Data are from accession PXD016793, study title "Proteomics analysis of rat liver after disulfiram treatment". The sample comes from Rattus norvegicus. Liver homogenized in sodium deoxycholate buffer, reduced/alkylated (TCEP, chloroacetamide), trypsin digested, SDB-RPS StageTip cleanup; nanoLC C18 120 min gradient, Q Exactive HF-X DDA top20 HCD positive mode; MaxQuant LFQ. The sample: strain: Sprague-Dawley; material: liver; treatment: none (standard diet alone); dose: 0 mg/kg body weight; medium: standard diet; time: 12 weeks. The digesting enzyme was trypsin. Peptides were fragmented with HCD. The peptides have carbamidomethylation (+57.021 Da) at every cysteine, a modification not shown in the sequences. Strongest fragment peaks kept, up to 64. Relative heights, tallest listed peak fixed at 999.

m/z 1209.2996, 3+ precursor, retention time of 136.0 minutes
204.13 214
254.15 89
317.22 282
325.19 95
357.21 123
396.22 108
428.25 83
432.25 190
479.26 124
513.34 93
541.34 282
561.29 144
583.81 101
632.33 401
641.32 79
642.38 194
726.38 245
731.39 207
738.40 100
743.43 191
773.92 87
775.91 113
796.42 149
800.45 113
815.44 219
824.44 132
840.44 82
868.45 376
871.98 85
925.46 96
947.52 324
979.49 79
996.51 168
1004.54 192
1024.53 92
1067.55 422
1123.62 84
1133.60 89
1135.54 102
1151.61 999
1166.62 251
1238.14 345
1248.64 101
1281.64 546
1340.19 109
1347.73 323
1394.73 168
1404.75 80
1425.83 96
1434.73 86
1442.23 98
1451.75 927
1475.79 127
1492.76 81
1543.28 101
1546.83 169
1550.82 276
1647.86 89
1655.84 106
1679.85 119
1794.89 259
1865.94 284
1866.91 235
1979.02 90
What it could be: {"KLDALTTGFGFPVGAATLADEVGIDVAQHVAEDLGK": "99%"}
Precursor error: +2.6 ppm
Intensity explained: 91%
From protein: Trifunctional enzyme subunit alpha, mitochondrial (Hadha, Q64428)
Protein positions: 570-605
Peak labels: y2 at 204.13, int PVG at 254.15, y3 at 317.22, int PVGA at 325.19, b3 at 357.21, int PVGAA at 396.22, b4 at 428.25, y4 at 432.25, a5 at 513.34, b5 at 541.34, y5 at 561.29, y11^2+ at 583.81, y6 at 632.33, y12^2+ at 641.32, b6 at 642.38, y14^2+ at 726.38, y7 at 731.39, b15^2+ at 738.40, b7 at 743.43, b16^2+ at 773.92, y15^2+ at 775.91, b8 at 800.45, b17-H2O^2+ at 815.44, b17^2+ at 824.44, y16^2+ at 840.44, y8 at 868.45, b18-H2O^2+ at 871.98, b9 at 947.52, y9-NH3 at 979.49, y9 at 996.51, b10 at 1004.54, y10 at 1067.55, a11 at 1123.62, b11-H2O at 1133.60, b11 at 1151.61, y11 at 1166.62, y25^2+ at 1238.14, y12 at 1281.64, y27^2+ at 1340.19, b13 at 1347.73, y13 at 1394.73, b14 at 1404.75, y14-NH3 at 1434.73, y29^2+ at 1442.23, y14 at 1451.75, b15 at 1475.79, y30^2+ at 1492.76, y31^2+ at 1543.28, b16 at 1546.83, y15 at 1550.82, b17 at 1647.86, y16 at 1679.85, y17 at 1794.89, y18 at 1865.94, y19 at 1979.02